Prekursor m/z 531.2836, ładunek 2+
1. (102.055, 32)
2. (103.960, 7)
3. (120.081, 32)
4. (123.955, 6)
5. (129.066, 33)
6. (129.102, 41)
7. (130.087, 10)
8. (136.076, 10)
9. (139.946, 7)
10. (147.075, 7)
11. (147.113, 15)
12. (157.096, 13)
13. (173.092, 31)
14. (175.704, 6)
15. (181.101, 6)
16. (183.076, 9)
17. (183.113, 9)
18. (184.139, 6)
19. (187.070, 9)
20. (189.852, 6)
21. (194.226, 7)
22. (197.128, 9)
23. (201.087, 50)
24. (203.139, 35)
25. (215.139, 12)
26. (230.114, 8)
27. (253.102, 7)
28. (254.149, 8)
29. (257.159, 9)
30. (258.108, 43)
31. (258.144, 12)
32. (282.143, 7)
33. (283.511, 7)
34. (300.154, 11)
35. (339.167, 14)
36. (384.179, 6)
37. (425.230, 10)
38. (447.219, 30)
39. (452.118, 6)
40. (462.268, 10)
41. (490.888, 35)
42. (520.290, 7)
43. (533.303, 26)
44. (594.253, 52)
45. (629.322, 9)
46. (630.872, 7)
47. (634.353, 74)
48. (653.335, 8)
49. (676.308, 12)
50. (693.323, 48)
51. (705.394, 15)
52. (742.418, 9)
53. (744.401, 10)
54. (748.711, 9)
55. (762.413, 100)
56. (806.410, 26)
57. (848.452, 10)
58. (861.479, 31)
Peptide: EAVGATASISR - 99%
Elemental formula: C43H76N14O17; Intensity explained: 39%; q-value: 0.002; Protein: Membrane protein (CD630_05300, Q188X5); Organism: Clostridioides difficile; Observed mass: 1060.553 Da
Assigned peaks:
| m/z | ion |
|---|---|
| 462.268 | y(4) |
| 533.303 | y(5) |
| 634.353 | y(6) |
| 705.394 | y(7) |
| 762.413 | y(8) |
| 861.479 | y(9) |
| 201.087 | b(2) |
| 300.154 | b(3) |
| 744.401 | y(8)-H2O |
| 183.076 | b(2)-H2O |
| 282.143 | b(3)-H2O |
| 339.167 | b(4)-H2O |
| 102.055 | a(1) |
| 173.092 | a(2) |
| 230.114 | internal-GAT |

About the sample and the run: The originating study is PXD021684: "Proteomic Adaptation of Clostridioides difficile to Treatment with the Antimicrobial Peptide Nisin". Sample organism: Clostridioides difficile 630. Sample conditions: strain: 630Δerm; genotype: wild type; material: cells; medium: brain heart infusion; treatment: none (control, before nisin); time: 0 min; extract: membrane fraction; method: Q Exactive, top10 DDA. The proteins underwent trypsin digestion. MS/MS fragmentation: HCD.